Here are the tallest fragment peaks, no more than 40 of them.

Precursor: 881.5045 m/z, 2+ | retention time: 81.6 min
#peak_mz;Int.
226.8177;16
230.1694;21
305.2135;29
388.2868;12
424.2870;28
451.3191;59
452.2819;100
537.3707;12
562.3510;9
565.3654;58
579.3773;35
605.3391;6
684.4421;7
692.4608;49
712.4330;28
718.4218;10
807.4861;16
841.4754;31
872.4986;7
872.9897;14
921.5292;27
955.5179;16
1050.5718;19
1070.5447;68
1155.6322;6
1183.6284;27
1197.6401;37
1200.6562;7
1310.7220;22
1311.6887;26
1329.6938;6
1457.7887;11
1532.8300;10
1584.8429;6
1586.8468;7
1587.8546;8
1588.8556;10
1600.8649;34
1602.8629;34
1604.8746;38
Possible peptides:
1. (tmtpro)-FIFENDLQK(tmtpro) | 99%
PTMs: a TMTpro tag on the N-terminus and a TMTpro tag on K9
Matched intensity: 75%
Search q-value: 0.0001
Taxon: Bdellovibrio bacteriovorus
Observed mass: 1760.994 Da
Residues whose order the peaks leave open: none
Peak labels:
ion	m/z
y1 +K(tmtpro)	451.32
y2 +Q	579.38
y3 +L	692.46
y4 +D	807.49
y5 +N	921.53
y6 +E	1050.57
y7 +F	1197.64
y8 +I	1310.72
b1 +(tmtpro)-F	452.28
b2 +I	565.37
b3 +F	712.43
b4 +E	841.48
b5 +N	955.52
b6 +D	1070.54
b7 +L	1183.63
b8 +Q	1311.69
y2-17	562.35
a1	424.29
a2	537.37
a3	684.44
a7	1155.63
precursor-18^2+	872.50
precursor-17^2+	872.99
whole tag	305.21

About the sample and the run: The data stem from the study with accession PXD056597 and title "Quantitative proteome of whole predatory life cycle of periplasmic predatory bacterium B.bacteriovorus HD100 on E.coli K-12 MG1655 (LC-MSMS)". The material is from Bdellovibrio bacteriovorus HD100. Sample conditions: strain: HD100 and K-12 MG1655; material: cell pellet; genotype: wild type; medium: Ca/HEPES buffer. The digest was prepared with trypsin. Spectra were acquired on Orbitrap Fusion Lumos.